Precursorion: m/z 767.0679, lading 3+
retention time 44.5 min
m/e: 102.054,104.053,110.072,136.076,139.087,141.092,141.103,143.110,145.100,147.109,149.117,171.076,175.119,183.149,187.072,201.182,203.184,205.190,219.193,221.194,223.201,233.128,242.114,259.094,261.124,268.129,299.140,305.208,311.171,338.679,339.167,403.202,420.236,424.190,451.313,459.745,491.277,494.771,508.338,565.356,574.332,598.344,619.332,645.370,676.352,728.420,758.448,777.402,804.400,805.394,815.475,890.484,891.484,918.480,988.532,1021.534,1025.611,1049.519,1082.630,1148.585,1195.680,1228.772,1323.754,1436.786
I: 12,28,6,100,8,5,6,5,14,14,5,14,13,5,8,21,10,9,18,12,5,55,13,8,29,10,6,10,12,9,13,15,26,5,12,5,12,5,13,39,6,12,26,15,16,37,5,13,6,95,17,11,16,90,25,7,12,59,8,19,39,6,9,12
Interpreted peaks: y(1) 451.313, y(2) 508.338, y(3) 565.356, y(4) 728.420, y(5) 891.484, y(6) 988.532, y(6)(2+) 494.771, b(1) 420.236, b(2) 491.277, b(3) 619.332, b(4) 676.352, b(5) 805.394, b(6) 918.480, b(7) 1049.519, b(8) 1148.585, a(5) 777.402, a(6) 890.484, GE internal 187.072, YP-28 internal 233.128, YP internal 261.124, imm E 102.054, imm M 104.053, imm Y 136.076, cleaved tag 305.208
Interpretation: [+304.2054]-DAQGELMVYPYYGGK[+304.2054]
Match confidence: confident, 99%
Runners-up: n/a
Bonds covered: 14 of 14
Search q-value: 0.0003
Precursor neutral mass: 2298.182 Da
Order taken from the database: none

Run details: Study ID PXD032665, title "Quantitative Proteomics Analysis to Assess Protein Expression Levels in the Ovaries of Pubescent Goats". The sample was taken from Capra hircus. Sample details: strain: Anhui white goat; material: ovary; itraq mix: prepubertal and pubertal ovaries. Proteins were cut into peptides with trypsin. What were the spectra measured on? Q Exactive HF.